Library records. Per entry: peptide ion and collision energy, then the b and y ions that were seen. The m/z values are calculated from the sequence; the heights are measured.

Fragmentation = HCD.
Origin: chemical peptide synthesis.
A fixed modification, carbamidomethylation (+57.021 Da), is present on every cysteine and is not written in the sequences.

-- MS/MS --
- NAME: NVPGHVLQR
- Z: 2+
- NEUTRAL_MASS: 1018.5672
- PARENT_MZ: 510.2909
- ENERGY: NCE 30
#M/Z|RA|label
175.119|2|y1
214.119|9|b2
303.178|1|y2
326.698|11|y5++
355.209|4|y6++
403.735|100|y7++
416.262|4|y3
453.269|3|y8++
515.330|4|y4
652.389|2|y5
709.410|5|y6
806.463|61|y7

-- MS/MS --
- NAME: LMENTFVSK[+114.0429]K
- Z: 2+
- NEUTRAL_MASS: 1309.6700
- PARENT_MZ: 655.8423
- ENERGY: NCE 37
#M/Z|RA|label
147.113|30|y1
245.132|44|b2
389.251|49|y2
476.283|100|y3
575.351|58|y4
722.420|37|y5
823.467|30|y6
937.510|24|y7
1066.553|28|y8

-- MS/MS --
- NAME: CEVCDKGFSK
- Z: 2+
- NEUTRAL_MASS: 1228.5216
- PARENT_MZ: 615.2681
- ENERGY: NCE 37
#M/Z|RA|label
147.113|34|y1
234.145|32|y2
290.081|100|b2
381.213|10|y3
389.149|25|b3
421.197|9|y7++
438.235|38|y4
470.731|9|y8++
549.180|5|b4
566.330|31|y5
681.357|27|y6
841.387|56|y7
940.456|46|y8
1069.498|6|y9

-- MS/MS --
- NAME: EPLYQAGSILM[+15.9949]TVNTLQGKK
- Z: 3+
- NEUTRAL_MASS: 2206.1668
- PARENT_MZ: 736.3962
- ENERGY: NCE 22
#M/Z|RA|label
724.911|7|y13++
753.421|57|y14++
788.940|100|y15++
852.969|75|y16++
934.501|21|y17++
991.043|11|y18++

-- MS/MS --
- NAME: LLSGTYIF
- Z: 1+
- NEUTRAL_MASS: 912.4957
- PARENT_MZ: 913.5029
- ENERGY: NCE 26
#M/Z|RA|label
227.175|13|b2
279.170|15|y2
314.207|5|b3
371.229|5|b4
442.234|5|y3
472.277|24|b5
635.340|100|b6
687.335|5|y6
748.424|39|b7

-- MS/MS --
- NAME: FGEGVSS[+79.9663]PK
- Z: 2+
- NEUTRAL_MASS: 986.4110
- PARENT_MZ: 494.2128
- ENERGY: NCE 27
#M/Z|RA|label
147.113|5|y1
205.097|60|b2
244.166|20|y2
299.136|2|y5++
334.140|19|b3
391.161|6|b4
392.168|3|y7++
411.164|8|y3
490.230|5|b5
498.196|30|y4
597.264|11|y5
654.286|72|y6
783.328|31|y7
840.350|100|y8

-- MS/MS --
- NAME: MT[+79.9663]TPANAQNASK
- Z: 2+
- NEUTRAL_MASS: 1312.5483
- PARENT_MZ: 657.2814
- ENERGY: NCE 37
#M/Z|RA|label
147.113|22|y1
234.145|28|y2
305.182|15|y3
414.109|15|b3
419.225|20|y4
450.730|32|y9++
547.283|19|y5
618.321|28|y6
732.363|72|y7
803.401|47|y8
900.453|100|y9

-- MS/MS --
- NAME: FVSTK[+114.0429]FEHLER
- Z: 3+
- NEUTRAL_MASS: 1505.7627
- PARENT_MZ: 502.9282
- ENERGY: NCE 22
#M/Z|RA|label
247.144|11|b2
536.780|4|y7++
554.305|1|y4
587.304|5|y8++
602.311|1|b9++
630.820|100|y9++
680.354|8|y10++
830.416|1|y6

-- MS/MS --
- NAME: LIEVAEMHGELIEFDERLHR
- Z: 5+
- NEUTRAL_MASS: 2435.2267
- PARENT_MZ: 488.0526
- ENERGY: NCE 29
#M/Z|RA|label
175.119|14|y1
227.175|19|b2
291.185|6|y4++
312.178|1|y2
324.839|1|y7+++
355.706|47|y5++
356.218|22|b3
413.220|14|y6++
425.262|2|y3
455.286|2|b4
486.754|51|y7++
550.950|10|y13+++
551.275|100|y8++
555.268|6|b10++
594.630|9|y14+++
607.817|8|y9++
637.644|2|y15+++
661.323|21|y16+++
664.359|2|y10++
694.346|2|y17+++
728.881|1|y11++
737.360|1|y18+++
757.392|13|y12++
825.921|3|y13++
891.441|1|y14++
928.443|1|b16++
1109.530|16|b10
1222.614|5|b11

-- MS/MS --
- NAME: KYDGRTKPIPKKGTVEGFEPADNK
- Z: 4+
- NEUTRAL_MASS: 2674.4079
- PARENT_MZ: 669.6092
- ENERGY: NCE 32
#M/Z|RA|label
147.113|30|y1
261.156|59|y2
272.640|16|y5++
376.183|16|y3
407.193|4|b3
524.307|10|b14+++
544.273|100|y5
557.330|13|b15+++
600.344|14|b16+++
619.351|4|b17+++
642.875|9|b11++
668.374|13|b18+++
673.315|10|y6
706.922|13|b12++
711.388|27|b19+++
721.363|10|b6
820.384|10|y7
843.775|13|b23+++
849.778|27|y23+++
865.460|7|y16++
877.405|37|y8
900.012|9|b16++
928.523|9|b17++
1002.057|14|b18++
1006.448|24|y9
1059.595|9|b9
1066.579|24|b19++
1105.516|7|y10
1263.585|7|y12

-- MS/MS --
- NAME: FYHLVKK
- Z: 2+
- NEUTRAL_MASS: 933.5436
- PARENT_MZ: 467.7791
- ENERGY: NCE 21
#M/Z|RA|label
147.113|52|y1
275.208|12|y2
311.139|31|b2
312.713|77|y5++
374.276|13|y3
394.245|25|y6++
448.198|36|b3
487.360|31|y4
561.282|27|b4
624.419|100|y5
660.350|48|b5
787.482|11|y6
788.445|28|b6

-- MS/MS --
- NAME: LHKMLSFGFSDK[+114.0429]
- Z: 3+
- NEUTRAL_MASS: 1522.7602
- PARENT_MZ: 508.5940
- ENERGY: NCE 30
#M/Z|RA|label
232.111|3|y3++
251.150|100|b2
255.646|2|b4++
261.156|83|y1
305.645|7|y4++
312.189|8|b5++
355.705|11|b6++
376.183|39|y2
379.245|13|b3
407.690|3|y6++
429.239|27|b7++
457.749|14|b8++
463.215|50|y3
510.286|30|b4
531.284|17|b9++
574.800|13|b10++
610.283|67|y4
632.313|57|b11++
637.316|2|y10++
667.305|24|y5
710.402|19|b6
814.373|6|y6
857.470|13|b7
914.492|19|b8

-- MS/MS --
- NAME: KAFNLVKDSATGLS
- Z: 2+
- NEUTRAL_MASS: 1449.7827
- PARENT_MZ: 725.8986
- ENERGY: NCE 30
#M/Z|RA|label
106.050|4|y1
200.139|19|b2
219.134|16|y2
276.155|3|y3
347.208|14|b3
377.203|9|y4
461.251|8|b4
502.282|4|b9++
537.801|5|b10++
574.335|37|b5
588.325|9|b11++
616.835|31|b12++
673.403|100|b6
778.394|26|y8
801.498|12|b7
877.463|21|y9
916.525|14|b8
990.547|10|y10
1003.557|9|b9
1074.594|14|b10
1104.589|10|y11
1175.642|10|b11
1232.663|12|b12
1251.658|9|y12
1322.695|8|y13